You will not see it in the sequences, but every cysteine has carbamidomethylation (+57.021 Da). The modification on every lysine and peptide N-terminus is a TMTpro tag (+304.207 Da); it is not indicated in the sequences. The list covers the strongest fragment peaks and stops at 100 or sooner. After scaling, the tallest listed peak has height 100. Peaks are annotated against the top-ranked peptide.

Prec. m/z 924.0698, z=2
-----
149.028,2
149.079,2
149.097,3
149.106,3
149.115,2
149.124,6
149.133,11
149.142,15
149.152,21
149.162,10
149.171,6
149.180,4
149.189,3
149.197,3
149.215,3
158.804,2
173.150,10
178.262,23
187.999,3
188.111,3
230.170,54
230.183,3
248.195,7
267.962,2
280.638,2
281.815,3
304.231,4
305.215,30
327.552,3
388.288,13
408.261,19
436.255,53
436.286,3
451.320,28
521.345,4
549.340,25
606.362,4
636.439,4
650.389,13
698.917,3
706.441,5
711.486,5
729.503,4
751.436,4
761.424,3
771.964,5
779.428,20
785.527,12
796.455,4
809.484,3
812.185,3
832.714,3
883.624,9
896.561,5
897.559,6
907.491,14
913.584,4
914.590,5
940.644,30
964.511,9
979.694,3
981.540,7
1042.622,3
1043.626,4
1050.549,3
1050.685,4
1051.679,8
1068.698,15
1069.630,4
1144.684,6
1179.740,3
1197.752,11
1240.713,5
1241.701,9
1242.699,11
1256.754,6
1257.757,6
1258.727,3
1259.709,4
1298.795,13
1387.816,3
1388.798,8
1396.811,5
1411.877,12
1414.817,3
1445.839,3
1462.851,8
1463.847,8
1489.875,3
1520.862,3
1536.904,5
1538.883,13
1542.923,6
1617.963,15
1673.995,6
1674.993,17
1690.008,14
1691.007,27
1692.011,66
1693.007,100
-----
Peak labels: 305.22 is intact tag, 408.26 is a1, 436.26 is b1, 451.32 is y1, 521.35 is a2, 549.34 is b2, 650.39 is b3, 698.92 is b7^2, 706.44 is y7^2, 751.44 is a4, 761.42 is b4-H2O, 779.43 is b4, 883.62 is y2, 907.49 is b5, 940.64 is y3, 964.51 is b6, 1051.68 is y4-NH3, 1068.70 is y4, 1179.74 is y5-H2O, 1197.75 is y5, 1298.80 is y6, 1396.81 is b7, 1411.88 is y7
Best hit: MLTEQGKK
Estimated confidence: 99%
Modified residues: only the fixed ones
Molecular formula: C63[13C]21H146N14[15N]6O22S
Theoretical neutral mass: 1846.1168 Da
Error: +4.5 ppm
From protein: NAD(P) transhydrogenase, mitochondrial (Nnt, Q61941)
Protein positions: 950-957
Species: Mus musculus
Stretches of unproven order: none

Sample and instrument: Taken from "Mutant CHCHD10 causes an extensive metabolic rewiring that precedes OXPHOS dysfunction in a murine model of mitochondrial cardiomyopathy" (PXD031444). This sample is of Mus musculus origin. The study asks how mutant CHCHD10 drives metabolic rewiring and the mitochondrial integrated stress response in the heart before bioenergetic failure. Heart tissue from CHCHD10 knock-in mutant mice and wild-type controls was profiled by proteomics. Conditions of this sample: material: heart. Digestion of the proteins employed trypsin. Spectra were acquired by HCD fragmentation; the instrument was Orbitrap Fusion Lumos.